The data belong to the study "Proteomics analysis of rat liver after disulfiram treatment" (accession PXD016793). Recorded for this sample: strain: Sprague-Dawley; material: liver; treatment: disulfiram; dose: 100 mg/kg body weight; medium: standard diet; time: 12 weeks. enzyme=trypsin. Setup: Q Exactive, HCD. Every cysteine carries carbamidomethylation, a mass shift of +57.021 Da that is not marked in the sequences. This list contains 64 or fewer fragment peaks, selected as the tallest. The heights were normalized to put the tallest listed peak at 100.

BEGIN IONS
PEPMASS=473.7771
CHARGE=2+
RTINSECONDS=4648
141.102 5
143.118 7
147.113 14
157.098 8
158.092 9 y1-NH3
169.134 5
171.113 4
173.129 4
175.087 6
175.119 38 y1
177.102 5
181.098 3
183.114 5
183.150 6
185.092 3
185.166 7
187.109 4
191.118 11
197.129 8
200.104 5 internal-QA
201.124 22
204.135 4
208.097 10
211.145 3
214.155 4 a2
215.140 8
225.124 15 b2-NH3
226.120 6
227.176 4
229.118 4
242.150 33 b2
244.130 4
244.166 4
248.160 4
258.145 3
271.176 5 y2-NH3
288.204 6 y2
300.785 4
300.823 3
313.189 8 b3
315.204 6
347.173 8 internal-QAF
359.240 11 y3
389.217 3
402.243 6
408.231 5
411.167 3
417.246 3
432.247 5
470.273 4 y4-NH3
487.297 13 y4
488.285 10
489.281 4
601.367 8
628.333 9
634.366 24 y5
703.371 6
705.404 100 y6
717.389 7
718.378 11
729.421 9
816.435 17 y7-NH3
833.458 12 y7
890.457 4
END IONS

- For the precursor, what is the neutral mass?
  That works out to 945.540 Da: (m/z − 1.00728) × 2.

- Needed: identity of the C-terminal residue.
  Arginine (R).

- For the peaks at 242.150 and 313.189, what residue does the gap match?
  The observed gap, 71.039, agrees with the residue mass of alanine (A), 71.037.

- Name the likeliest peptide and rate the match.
  LQAFQALR, almost certain